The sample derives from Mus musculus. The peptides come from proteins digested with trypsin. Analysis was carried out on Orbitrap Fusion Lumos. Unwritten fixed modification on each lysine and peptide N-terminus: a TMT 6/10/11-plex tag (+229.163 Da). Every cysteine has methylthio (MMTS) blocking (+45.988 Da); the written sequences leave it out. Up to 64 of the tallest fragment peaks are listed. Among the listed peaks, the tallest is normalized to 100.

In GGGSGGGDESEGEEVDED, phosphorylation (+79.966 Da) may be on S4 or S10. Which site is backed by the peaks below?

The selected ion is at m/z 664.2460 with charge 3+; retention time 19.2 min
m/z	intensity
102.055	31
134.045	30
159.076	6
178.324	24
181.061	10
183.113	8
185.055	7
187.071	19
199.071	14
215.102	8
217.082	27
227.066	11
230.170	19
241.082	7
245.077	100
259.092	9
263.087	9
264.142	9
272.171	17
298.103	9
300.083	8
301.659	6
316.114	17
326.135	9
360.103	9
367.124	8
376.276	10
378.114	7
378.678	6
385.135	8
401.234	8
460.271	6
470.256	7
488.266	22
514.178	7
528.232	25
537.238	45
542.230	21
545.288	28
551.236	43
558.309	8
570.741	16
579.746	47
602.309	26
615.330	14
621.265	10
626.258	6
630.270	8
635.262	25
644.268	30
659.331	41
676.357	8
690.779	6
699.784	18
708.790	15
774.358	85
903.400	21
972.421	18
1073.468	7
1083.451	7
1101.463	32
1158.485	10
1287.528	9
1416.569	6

It is on S10, making the peptide GGGSGGGDES(ph)EGEEVDED. Looking at b5 at 545.288, b7 at 659.331 and b8 at 774.358, the match is with S10, not with S4.

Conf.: 99%
Annotation: 102.06 is imm. E | 134.05 is y1 | 159.08 is internal-EG-CO | 187.07 is internal-EG | 215.10 is internal-VD | 230.17 is tag ion | 241.08 is internal-EE-H2O | 245.08 is y2-H2O | 259.09 is internal-EE | 263.09 is y2 | 298.10 is internal-EGE-H2O | 316.11 is internal-EGE | 360.10 is y3-H2O | 378.11 is y3 | 401.23 is b3 | 460.27 is a4 | 470.26 is b4-H2O | 488.27 is b4 | 545.29 is b5 | 602.31 is b6 | 659.33 is b7 | 774.36 is b8 | 903.40 is b9 | 972.42 is b10-H3PO4 | 1101.46 is b11-H3PO4 | 1158.49 is b12-H3PO4 | 1287.53 is b13-H3PO4 | 1416.57 is b14-H3PO4